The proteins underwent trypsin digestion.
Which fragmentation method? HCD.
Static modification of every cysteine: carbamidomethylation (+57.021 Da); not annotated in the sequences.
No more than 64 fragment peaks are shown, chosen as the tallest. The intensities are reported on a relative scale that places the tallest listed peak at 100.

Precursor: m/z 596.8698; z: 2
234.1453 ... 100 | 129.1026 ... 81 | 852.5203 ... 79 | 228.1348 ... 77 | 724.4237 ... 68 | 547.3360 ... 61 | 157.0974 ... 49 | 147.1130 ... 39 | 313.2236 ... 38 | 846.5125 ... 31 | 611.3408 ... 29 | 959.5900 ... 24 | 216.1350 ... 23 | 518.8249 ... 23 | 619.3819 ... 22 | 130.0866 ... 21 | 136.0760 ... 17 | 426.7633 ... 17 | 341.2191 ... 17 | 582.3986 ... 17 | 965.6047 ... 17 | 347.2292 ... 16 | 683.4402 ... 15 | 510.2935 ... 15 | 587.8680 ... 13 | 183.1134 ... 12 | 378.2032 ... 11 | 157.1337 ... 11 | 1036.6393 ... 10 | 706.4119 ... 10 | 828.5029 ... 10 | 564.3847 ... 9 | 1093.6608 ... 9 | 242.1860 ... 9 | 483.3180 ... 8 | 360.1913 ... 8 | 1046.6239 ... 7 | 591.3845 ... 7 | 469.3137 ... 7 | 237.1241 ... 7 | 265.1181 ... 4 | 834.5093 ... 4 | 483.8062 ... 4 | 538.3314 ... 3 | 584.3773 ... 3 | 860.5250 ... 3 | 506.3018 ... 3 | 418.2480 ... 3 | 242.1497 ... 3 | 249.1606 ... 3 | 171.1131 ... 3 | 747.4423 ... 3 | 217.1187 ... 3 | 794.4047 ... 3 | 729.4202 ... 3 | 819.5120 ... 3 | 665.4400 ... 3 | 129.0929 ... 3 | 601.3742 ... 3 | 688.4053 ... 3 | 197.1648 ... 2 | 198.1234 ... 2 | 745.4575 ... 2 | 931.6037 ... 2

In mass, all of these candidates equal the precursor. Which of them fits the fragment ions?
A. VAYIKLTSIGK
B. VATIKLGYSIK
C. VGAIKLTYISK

The answer is C, VGAIKLTYISK. b and y ions matched to peaks: 5 for A, 9 for B and 22 for C.

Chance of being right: 99%
Identified fragments:
- 234.1453: y2
- 129.1026: a2
- 852.5203: y7
- 228.1348: b3
- 724.4237: y6
- 547.3360: y10++
- 157.0974: b2
- 147.1130: y1
- 313.2236: a4
- 846.5125: b8
- 611.3408: y5
- 959.5900: b9
- 216.1350: y2-H2O
- 518.8249: y9++
- 130.0866: y1-NH3
- 136.0760: Imm-Y
- 426.7633: y7++
- 341.2191: b4
- 582.3986: b6
- 965.6047: y8
- 347.2292: y3
- 683.4402: b7
- 510.2935: y4
- 587.8680: precursor-H2O++
- 378.2032: int(LTY)
- 1036.6393: y9
- 706.4119: y6-H2O
- 828.5029: b8-H2O
- 564.3847: b6-H2O
- 1093.6608: y10
- 242.1860: int(IK)
- 360.1913: int(LTY-H2O)
- 1046.6239: b10
- 469.3137: b5
- 237.1241: int(TY-CO)
- 265.1181: int(TY)
- 834.5093: y7-H2O
- 538.3314: y10-H2O++
- 506.3018: int(KLTY)
- 418.2480: y7-NH3++
- 242.1497: int(GAI)
- 217.1187: y2-NH3
- 665.4400: b7-H2O
- 931.6037: a9